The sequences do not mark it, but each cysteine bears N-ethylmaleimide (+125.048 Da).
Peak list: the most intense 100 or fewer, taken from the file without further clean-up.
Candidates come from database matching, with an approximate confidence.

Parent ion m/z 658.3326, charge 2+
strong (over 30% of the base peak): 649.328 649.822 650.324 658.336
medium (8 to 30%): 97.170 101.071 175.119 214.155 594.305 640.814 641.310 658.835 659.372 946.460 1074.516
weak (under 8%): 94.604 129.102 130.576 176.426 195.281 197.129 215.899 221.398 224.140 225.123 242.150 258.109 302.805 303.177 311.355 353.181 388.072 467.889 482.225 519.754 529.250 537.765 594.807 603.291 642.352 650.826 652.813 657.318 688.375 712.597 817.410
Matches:
1) QLQEEQEKQR: almost certain
Modified residues: none
Explained intensity: 80%
Bond coverage: 7 of 9
Protein match: Transport and Golgi organization protein 1 (Tango1, Q9VMA7)
Location: 496-505
Protein's organism: Drosophila melanogaster
Measured neutral mass: 1314.651 Da
Stretches of unproven order: Q6-K8
Fragment matches:
precursor-NH3++: 649.822
precursor-H2O++: 649.328
precursor-NH3++ isotope: 650.324
precursor++: 658.336
precursor++ isotope: 658.835
y7: 946.460
y8: 1074.516
a2: 214.155
y9++: 594.305
y1: 175.119
a1: 101.071
b2: 242.150
b3-NH3: 353.181
y2: 303.177
y5: 688.375
precursor-NH3++ 2nd isotope: 650.826
y6: 817.410
y8++: 537.765
b4-NH3: 482.225
y8-NH3++: 529.250
b2-NH3: 225.123
int QE: 258.109
b2-H2O: 224.140
y9++ isotope: 594.807

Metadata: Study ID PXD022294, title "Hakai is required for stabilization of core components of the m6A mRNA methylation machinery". The biological material was derived from Drosophila melanogaster. Sample conditions: strain: S2R+; material: cells; genotype: control knockdown (lacZ dsRNA). The proteins had been digested by trypsin. Measured on Q Exactive Plus (HCD).